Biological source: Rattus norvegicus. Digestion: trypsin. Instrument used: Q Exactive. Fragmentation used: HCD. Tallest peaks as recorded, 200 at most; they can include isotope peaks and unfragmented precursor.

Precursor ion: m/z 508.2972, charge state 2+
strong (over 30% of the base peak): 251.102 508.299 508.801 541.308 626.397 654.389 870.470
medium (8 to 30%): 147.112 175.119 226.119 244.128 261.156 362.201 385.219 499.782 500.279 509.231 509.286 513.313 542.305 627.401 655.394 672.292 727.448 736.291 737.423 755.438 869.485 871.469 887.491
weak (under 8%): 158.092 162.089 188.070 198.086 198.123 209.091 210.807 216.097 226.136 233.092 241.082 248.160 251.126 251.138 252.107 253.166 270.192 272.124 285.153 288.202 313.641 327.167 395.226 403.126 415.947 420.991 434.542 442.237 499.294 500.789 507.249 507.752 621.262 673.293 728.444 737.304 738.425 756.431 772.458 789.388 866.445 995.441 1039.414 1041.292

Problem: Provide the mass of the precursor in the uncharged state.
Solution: M = (m/z − 1.00728) × 2 = 1014.580 Da.

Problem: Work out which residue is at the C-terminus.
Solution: It is lysine (K).

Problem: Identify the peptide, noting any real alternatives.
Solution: LRDGVITNK
Confidence: 99%

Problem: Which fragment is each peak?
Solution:
mz,ion
147.112,y1
198.086,internal TN-H2O
216.097,internal TN
244.128,y2-NH3
253.166,b2-NH3
261.156,y2
270.192,b2
272.124,internal DGV
362.201,y3
385.219,b3
442.237,b4
499.294,precursor-H2O++
499.782,precursor-NH3++
500.279,precursor-NH3++ iso1
508.299,precursor++
508.801,precursor++ iso1
513.313,a5
541.308,b5
626.397,a6
627.401,a6 iso1
654.389,b6
655.394,b6 iso1
727.448,a7
737.423,b7-H2O
738.425,b7-H2O iso1
755.438,b7
869.485,b8